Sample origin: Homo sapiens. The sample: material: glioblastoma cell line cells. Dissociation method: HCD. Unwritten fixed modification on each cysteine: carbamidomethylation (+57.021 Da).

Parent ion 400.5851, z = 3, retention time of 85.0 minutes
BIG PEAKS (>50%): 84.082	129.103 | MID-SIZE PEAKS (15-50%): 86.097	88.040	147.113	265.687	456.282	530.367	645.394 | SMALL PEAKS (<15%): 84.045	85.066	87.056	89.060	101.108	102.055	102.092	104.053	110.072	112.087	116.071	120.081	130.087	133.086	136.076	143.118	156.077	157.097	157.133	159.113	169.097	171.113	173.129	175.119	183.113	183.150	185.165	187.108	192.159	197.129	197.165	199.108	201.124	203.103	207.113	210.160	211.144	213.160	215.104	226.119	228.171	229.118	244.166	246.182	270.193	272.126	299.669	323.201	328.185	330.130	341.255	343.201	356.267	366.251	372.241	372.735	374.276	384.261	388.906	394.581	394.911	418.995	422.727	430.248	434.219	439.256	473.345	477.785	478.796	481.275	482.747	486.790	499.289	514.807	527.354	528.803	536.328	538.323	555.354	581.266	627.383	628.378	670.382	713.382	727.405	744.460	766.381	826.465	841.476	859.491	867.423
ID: KVLDVDGVKVK
Est. probability: 99%
Competing matches: none in contention
Chemical formula: C54H98N14O16
Backbone bonds with an ion: 10 of 10
Source protein: Ras-related protein Rab-26 (RAB26, Q9ULW5)
Protein's organism: Homo sapiens
Measured neutral mass: 1198.733 Da
Ions assigned:
147.11 → y(1)+
246.18 → y(2)+
374.28 → y(3)+
473.35 → y(4)+
530.37 → y(5)+
265.69 → y(5)++
645.39 → y(6)+
323.20 → y(6)++
744.46 → y(7)+
372.74 → y(7)++
859.49 → y(8)+
430.25 → y(8)++
486.79 → y(9)++
536.33 → y(10)++
228.17 → b(2)+
341.26 → b(3)+
456.28 → b(4)+
555.35 → b(5)+
670.38 → b(6)+
727.41 → b(7)+
826.47 → b(8)+
477.79 → b(9)++
129.10 → y(1)-H2O+
130.09 → y(1)-NH3+
356.27 → y(3)-H2O+
627.38 → y(6)-H2O+
841.48 → y(8)-H2O+
210.16 → b(2)-H2O+
211.14 → b(2)-NH3+
439.26 → b(4)-NH3+
538.32 → b(5)-NH3+
101.11 → a(1)+
527.35 → a(5)+
394.58 → precursor-H2O+++
394.91 → precursor-NH3+++
272.13 → int(VDG)
328.19 → int(VLD)
330.13 → int(DVD)
384.26 → int(GVKV)
84.08 → Imm-K-NH3
86.10 → Imm-L/I
88.04 → Imm-D